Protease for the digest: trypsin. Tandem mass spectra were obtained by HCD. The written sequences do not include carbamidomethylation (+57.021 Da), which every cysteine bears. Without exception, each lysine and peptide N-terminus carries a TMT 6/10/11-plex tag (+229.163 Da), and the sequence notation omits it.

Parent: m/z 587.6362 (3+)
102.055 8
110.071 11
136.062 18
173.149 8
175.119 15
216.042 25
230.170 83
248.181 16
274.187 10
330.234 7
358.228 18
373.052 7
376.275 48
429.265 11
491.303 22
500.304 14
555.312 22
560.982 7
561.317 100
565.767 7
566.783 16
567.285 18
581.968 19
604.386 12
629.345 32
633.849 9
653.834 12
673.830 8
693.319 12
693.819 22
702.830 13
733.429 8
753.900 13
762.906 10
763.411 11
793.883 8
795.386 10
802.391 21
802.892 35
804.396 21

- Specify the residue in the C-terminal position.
  That is lysine (K).

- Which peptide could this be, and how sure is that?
  1. QAAEY[Phospho]REIDK (prob. 99%)

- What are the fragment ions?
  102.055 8 [imm(E)]
110.071 11 [none]
136.062 18 [none]
173.149 8 [none]
175.119 15 [none]
216.042 25 [imm(Y(ph))]
230.170 83 [tag ion]
248.181 16 [none]
274.187 10 [none]
330.234 7 [a1]
358.228 18 [b1]
373.052 7 [none]
376.275 48 [y1]
429.265 11 [b2]
491.303 22 [y2]
500.304 14 [b3]
555.312 22 [none]
560.982 7 [none]
561.317 100 [none]
565.767 7 [none]
566.783 16 [y6^2+]
567.285 18 [y6^2+ isotope]
581.968 19 [none]
604.386 12 [y3]
629.345 32 [b4]
633.849 9 [none]
653.834 12 [none]
673.830 8 [none]
693.319 12 [b9^2+]
693.819 22 [none]
702.830 13 [none]
733.429 8 [y4]
753.900 13 [none]
762.906 10 [none]
763.411 11 [none]
793.883 8 [none]
795.386 10 [none]
802.391 21 [none]
802.892 35 [none]
804.396 21 [none]

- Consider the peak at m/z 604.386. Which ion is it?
  At m/z 604.386 the ion is y3, which denotes the last 3 residues (IDK), charge 1+.

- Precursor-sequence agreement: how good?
  Computed m/z 587.6377, giving -2.5 ppm error.

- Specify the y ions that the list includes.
  y1, y2, y3, y4 and y6.

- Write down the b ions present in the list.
  b1, b2, b3, b4 and b9.